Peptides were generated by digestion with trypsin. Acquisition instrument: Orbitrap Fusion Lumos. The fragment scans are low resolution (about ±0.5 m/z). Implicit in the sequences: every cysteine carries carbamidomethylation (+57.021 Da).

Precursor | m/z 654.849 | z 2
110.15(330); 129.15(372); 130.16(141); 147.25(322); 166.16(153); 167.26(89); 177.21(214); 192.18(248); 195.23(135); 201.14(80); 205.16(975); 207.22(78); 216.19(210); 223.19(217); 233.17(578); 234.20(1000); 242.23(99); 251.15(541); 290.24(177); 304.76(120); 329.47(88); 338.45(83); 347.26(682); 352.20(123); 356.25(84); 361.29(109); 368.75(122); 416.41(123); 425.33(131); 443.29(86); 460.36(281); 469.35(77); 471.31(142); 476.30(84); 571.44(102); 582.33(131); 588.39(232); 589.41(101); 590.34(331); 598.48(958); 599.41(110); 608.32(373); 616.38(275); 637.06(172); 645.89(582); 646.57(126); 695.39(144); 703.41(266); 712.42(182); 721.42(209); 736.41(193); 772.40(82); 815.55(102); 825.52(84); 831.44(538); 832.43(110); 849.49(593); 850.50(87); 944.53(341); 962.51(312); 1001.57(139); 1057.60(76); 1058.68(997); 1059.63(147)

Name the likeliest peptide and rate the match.
(+42.01)-AHGGENIQIISK
Chance of being right: 85%
Could also be: another sequence or form (prob. 15%)

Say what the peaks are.
110.15 immonium H
129.15 y_1-H2O
147.25 y_1
216.19 y_2-H2O
223.19 a_2
233.17 b_2-H2O
234.20 y_2
251.15 b_2
290.24 b_3-H2O
347.26 y_3
443.29 y_4-NH3
460.36 y_4
476.30 b_5-H2O
588.39 y_5
589.41 y_5 iso1
598.48 y_11++
608.32 b_6
645.89 parent-H2O++
703.41 b_7-H2O
721.42 b_7
815.55 y_7
831.44 b_8-H2O
849.49 b_8
850.50 b_8 iso1
944.53 y_8
962.51 b_9
1001.57 y_9
1057.60 b_10-H2O
1058.68 y_10
1059.63 y_10 iso1